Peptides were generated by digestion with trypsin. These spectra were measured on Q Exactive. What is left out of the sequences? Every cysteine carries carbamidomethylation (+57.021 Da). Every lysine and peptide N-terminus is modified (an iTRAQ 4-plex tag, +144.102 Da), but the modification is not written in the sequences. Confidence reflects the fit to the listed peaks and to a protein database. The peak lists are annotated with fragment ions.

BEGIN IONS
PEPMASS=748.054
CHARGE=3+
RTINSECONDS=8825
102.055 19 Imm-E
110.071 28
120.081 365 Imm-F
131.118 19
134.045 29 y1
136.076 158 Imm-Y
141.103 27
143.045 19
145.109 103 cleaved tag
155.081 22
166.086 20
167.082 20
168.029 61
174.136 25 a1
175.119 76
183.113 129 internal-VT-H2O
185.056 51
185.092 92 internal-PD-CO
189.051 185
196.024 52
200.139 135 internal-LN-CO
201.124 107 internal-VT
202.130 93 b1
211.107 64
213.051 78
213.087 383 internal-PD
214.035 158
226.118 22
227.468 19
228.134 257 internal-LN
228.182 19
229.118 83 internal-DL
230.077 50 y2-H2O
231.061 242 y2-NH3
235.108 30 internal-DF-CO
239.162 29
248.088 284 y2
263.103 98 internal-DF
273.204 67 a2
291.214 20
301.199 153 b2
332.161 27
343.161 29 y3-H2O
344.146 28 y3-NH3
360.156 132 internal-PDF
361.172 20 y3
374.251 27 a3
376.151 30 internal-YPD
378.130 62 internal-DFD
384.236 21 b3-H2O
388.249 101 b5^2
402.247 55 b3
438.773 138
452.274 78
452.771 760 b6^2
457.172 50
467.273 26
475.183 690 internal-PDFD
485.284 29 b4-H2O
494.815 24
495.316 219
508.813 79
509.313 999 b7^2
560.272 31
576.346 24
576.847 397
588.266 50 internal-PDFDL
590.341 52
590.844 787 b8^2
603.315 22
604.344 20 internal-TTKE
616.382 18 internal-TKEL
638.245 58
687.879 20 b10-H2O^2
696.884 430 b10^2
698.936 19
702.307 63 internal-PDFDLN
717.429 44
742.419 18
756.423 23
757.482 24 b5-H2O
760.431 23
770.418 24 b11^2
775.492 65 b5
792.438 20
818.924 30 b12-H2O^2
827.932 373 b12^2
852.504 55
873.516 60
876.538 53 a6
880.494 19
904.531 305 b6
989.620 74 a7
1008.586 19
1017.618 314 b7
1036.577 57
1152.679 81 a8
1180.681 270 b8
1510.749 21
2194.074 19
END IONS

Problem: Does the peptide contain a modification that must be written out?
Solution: No reportable modification.

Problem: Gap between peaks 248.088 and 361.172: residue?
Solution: The peaks are 113.084 apart, matching leucine or isoleucine (L/I) with residue mass 113.084.

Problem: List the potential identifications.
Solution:
* GVTTKELYPDFDLNLND (confidence 0.99)